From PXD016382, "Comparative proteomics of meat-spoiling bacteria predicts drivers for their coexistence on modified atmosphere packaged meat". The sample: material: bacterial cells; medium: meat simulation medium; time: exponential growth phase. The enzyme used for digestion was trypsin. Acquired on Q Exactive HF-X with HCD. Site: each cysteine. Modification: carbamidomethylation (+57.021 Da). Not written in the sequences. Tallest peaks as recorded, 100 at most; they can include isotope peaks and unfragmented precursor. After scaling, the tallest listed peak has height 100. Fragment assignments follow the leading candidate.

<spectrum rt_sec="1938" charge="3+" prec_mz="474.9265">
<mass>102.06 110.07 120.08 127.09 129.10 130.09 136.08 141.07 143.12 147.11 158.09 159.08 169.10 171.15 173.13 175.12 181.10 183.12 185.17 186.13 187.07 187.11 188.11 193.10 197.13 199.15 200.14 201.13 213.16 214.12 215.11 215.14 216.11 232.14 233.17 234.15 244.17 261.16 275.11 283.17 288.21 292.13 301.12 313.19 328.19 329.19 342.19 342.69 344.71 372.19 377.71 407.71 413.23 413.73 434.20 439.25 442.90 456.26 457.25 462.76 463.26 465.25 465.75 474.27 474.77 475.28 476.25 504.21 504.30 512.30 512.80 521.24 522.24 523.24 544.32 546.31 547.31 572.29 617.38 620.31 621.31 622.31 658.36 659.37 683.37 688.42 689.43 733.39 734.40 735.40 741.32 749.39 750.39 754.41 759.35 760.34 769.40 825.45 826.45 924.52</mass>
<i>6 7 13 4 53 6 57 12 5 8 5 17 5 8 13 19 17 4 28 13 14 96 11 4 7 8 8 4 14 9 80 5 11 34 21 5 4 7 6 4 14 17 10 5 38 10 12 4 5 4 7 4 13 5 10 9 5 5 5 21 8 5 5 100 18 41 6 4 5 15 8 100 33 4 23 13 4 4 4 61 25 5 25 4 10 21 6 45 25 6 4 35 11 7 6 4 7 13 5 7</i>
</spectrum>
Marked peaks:
m/z 462.76: y9^2
m/z 175.12: y1
m/z 159.08: a2
m/z 512.30: y10^2
m/z 288.21: y2
m/z 187.07: b2
m/z 413.23: y8^2
m/z 546.31: y5
m/z 825.45: y8
m/z 342.19: y6^2
m/z 301.12: b3
m/z 683.37: y6
m/z 512.80: y10^2 13C
m/z 463.26: y9^2 13C
m/z 924.52: y9
m/z 754.41: y7
m/z 377.71: y7^2
m/z 110.07: immonium H
m/z 102.06: immonium E
m/z 826.45: y8 13C
m/z 413.73: y8^2 13C
m/z 158.09: y1-NH3
m/z 342.69: y6^2 13C
m/z 547.31: y5 13C
Candidates:
  GENVVVAAHGNSLR (99%)
Calculated mass: 1421.7375 Da; Error: +14.1 ppm; Share of listed intensity explained: 15%; Source protein: 2,3-bisphosphoglycerate-dependent phosphoglycerate mutase (gpmA, A0A1D2LKI9); Protein's organism: Brochothrix thermosphacta; Precursor neutral mass: 1421.758 Da; Residues whose order the peaks leave open: G1-E2, G10-S12
Probably co-isolated: DVLVSSDGR, 2+, precursor 474.25. Ions: b2 215.11, y2 232.14, b3 328.19, y4 434.20, y5 521.24, y6 620.31, y7 733.39